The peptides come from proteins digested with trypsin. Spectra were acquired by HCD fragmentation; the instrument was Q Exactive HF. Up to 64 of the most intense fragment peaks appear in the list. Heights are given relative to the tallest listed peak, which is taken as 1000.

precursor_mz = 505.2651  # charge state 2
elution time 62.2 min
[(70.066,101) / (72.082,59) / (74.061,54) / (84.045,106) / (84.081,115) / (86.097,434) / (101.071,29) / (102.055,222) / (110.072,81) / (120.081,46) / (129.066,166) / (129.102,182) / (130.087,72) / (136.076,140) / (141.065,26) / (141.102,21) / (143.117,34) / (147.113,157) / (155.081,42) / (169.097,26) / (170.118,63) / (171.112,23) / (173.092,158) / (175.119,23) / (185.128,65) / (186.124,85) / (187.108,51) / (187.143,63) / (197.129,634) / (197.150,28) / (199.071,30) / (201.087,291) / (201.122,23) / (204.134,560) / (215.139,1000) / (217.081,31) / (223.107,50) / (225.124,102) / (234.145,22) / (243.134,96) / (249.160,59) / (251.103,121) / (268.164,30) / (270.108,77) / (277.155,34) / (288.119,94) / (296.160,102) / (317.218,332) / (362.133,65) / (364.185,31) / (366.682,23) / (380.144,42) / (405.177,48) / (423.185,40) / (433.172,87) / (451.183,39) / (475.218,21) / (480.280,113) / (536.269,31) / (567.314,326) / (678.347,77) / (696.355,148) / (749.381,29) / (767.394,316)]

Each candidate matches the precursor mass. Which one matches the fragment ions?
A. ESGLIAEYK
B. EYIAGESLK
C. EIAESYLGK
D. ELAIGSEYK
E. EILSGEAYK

C - EIAESYLGK. The number of matched b and y ions is 2 for A, 1 for B, 8 for C, 4 for D and 3 for E.

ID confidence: 99%
Matched peaks: {"84.045": "imm. E-H2O", "84.081": "imm. K-NH3", "86.097": "imm. L/I", "102.055": "a1", "129.102": "y1-H2O", "130.087": "y1-NH3", "136.076": "imm. Y", "143.117": "int. LG-CO", "147.113": "y1", "171.112": "int. LG", "173.092": "int. AE-CO", "185.128": "int. IA", "186.124": "y2-H2O", "187.108": "y2-NH3", "199.071": "int. ES-H2O", "201.087": "int. AE", "204.134": "y2", "215.139": "a2", "217.081": "int. ES", "223.107": "int. SY-CO", "225.124": "b2-H2O", "243.134": "b2", "249.160": "int. YL-CO", "251.103": "int. SY", "270.108": "int. AES-H2O", "277.155": "int. YL", "288.119": "int. AES", "296.160": "b3-H2O", "317.218": "y3", "362.133": "int. ESY-H2O", "364.185": "int. SYL", "380.144": "int. ESY", "451.183": "int. AESY", "480.280": "y4", "567.314": "y5", "678.347": "y6-H2O", "696.355": "y6", "749.381": "y7-H2O", "767.394": "y7"}